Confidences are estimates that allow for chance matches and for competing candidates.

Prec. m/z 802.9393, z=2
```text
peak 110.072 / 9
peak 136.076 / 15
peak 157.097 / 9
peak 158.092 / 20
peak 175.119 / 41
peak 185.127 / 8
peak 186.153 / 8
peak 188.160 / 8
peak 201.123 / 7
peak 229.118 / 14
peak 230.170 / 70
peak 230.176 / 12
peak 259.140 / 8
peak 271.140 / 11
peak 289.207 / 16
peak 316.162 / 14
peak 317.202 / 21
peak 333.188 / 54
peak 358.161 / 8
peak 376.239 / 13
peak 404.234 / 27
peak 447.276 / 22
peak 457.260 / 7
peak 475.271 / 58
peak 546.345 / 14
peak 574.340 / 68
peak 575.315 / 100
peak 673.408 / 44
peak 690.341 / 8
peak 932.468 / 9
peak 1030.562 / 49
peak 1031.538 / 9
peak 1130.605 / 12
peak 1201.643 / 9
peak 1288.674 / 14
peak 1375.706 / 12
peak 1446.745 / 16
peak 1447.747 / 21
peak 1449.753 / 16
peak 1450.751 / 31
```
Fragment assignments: 175.12: y1 +R, 333.19: y3 +GT, 575.32: y5 +LE, 690.34: y6 +D, 932.47: y8 +EL, 1031.54: y9 +V, 1130.61: y10 +V, 1201.64: y11 +A, 1288.67: y12 +S, 317.20: b1 +[TMT6plex]-S, 404.23: b2 +S, 475.27: b3 +A, 574.34: b4 +V, 673.41: b5 +V, 1030.56: b8 +ELD, 158.09: y1-NH3, 259.14: y2-NH3, 316.16: y3-NH3, 457.26: b3-H2O, 289.21: a1, 376.24: a2, 447.28: a3, 546.35: a4, 201.12: internal VE-CO, 229.12: internal VE, 358.16: internal ELD, 230.17: intact tag
Best candidate: [TMT6plex]-SSAVVELDLEGTR
Confidence: firm, 99%
Could also be: none
Calculated monoisotopic mass: 1603.8620 Da | Error: +1.3 ppm | Explained intensity: 81% | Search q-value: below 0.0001 | Organism: Homo sapiens | Neutral mass: 1603.864 Da | Stretches of unproven order: E6-L7, L9-E10, G11-T12

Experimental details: Biological source: Homo sapiens. Experimental condition: run type: fraction series; material: cells; fraction: 2. Digestion of the proteins employed trypsin. The spectra come from Q Exactive HF, and fragmentation was by HCD.